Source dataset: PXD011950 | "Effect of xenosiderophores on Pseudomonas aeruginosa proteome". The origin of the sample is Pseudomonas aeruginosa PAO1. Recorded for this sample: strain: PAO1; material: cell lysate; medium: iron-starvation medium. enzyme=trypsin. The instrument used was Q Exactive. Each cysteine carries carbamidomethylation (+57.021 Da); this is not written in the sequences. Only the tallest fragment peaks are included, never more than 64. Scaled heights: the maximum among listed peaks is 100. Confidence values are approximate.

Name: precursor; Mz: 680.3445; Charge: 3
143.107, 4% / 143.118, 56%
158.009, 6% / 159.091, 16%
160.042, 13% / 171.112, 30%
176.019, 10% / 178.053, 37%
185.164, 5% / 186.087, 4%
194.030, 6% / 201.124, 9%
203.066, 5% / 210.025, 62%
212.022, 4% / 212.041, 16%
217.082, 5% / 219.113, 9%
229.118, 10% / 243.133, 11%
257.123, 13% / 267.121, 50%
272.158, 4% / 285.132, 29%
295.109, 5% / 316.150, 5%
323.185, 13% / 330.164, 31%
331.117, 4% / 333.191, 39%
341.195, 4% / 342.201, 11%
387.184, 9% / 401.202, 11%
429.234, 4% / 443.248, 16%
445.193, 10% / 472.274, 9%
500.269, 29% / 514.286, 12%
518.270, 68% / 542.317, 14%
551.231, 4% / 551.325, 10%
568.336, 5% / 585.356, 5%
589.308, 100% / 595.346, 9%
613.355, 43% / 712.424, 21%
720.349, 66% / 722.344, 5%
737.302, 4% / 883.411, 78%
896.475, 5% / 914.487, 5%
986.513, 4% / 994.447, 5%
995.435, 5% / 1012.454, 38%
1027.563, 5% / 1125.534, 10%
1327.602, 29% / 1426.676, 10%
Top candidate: AVTDLLVSDLEYMAGQWK
Assignment confidence: 0.99
Elemental formula: C92H143N21O29S
Theoretical neutral mass: 2038.0081 Da
Bond coverage: 13 of 17
Neutral mass: 2038.012 Da
Order not shown by the fragments: A1-V2, S8-D9, G15-Q16, W17-K18
What each peak is:
143.107, 4% (?) / 143.118, 56% (a2+)
158.009, 6% (?) / 159.091, 16% (Imm-W)
160.042, 13% (?) / 171.112, 30% (b2+)
176.019, 10% (?) / 178.053, 37% (?)
185.164, 5% (?) / 186.087, 4% (internal GQ)
194.030, 6% (?) / 201.124, 9% (internal VT)
203.066, 5% (internal SD) / 210.025, 62% (?)
212.022, 4% (?) / 212.041, 16% (?)
217.082, 5% (internal TD) / 219.113, 9% (?)
229.118, 10% (internal DL) / 243.133, 11% (internal LE)
257.123, 13% (internal AGQ) / 267.121, 50% (?)
272.158, 4% (b3+) / 285.132, 29% (?)
295.109, 5% (internal YM) / 316.150, 5% (internal VTD)
323.185, 13% (?) / 330.164, 31% (internal TDL)
331.117, 4% (?) / 333.191, 39% (y2+)
341.195, 4% (?) / 342.201, 11% (internal DLL)
387.184, 9% (b4+) / 401.202, 11% (?)
429.234, 4% (internal VTDL) / 443.248, 16% (internal TDLL)
445.193, 10% (internal SDLE) / 472.274, 9% (a5+)
500.269, 29% (b5+) / 514.286, 12% (?)
518.270, 68% (y4+) / 542.317, 14% (?)
551.231, 4% (?) / 551.325, 10% (?)
568.336, 5% (?) / 585.356, 5% (a6+)
589.308, 100% (y5+) / 595.346, 9% (b6-H2O+)
613.355, 43% (b6+) / 712.424, 21% (b7+)
720.349, 66% (y6+) / 722.344, 5% (?)
737.302, 4% (?) / 883.411, 78% (y7+)
896.475, 5% (b9-H2O+) / 914.487, 5% (b9+)
986.513, 4% (?) / 994.447, 5% (y8-H2O+)
995.435, 5% (y8-NH3+) / 1012.454, 38% (y8+)
1027.563, 5% (b10+) / 1125.534, 10% (y9+)
1327.602, 29% (y11+) / 1426.676, 10% (y12+)